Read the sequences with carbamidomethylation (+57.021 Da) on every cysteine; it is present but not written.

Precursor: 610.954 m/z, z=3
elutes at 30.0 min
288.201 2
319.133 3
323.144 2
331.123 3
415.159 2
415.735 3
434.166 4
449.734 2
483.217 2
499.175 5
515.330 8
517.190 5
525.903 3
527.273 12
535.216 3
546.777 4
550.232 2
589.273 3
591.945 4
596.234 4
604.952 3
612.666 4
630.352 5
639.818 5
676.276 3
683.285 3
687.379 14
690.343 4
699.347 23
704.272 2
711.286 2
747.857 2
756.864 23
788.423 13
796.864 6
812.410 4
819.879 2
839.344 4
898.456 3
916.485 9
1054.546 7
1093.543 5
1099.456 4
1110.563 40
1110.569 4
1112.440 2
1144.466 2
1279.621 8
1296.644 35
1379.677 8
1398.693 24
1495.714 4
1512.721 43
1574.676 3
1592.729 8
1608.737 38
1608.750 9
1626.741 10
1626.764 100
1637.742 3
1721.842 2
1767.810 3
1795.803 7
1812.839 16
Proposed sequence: GFNDTWGHQTGDQVIR - confident
Mods: none | Elemental formula: C79H115N25O26 | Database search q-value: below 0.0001 | Source protein: diguanylate cyclase (dgcB, A0A0H3CAN8) | Protein positions: 224-239 | Protein's organism: Caulobacter vibrioides | Precursor neutral mass: 1829.840 Da
Annotation: y2 = 288.201 | y4 = 515.330 | y5 = 630.352 | y6 = 687.379 | y7 = 788.423 | y8 = 916.485 | y9++ = 527.273 | y10 = 1110.563 | y11 = 1296.644 | y12++ = 699.347 | y13 = 1512.721 | y13++ = 756.864 | y14 = 1626.764 | y15+++ = 591.945 | b4 = 434.166 | b5 = 535.216 | b10 = 1144.466 | y8-H2O++ = 449.734 | y10-NH3 = 1093.543 | y10-H2O++ = 546.777 | y11-NH3 = 1279.621 | y11-H2O++ = 639.818 | y12-H2O = 1379.677 | y12-H2O++ = 690.343 | y13-NH3 = 1495.714 | y13-H2O++ = 747.857 | y14-H2O = 1608.750 | b6-NH3 = 704.272 | b15-H2O++ = 819.879 | precursor-H2O+++ = 604.952 | GHQ internal = 323.144 | NDT internal = 331.123

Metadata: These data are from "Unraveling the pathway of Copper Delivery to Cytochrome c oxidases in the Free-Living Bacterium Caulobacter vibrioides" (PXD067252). Species sampled: Caulobacter vibrioides NA1000. Sample details: strain: NA1000; material: whole cells. Enzyme: trypsin. Instrument for these spectra: timsTOF Pro.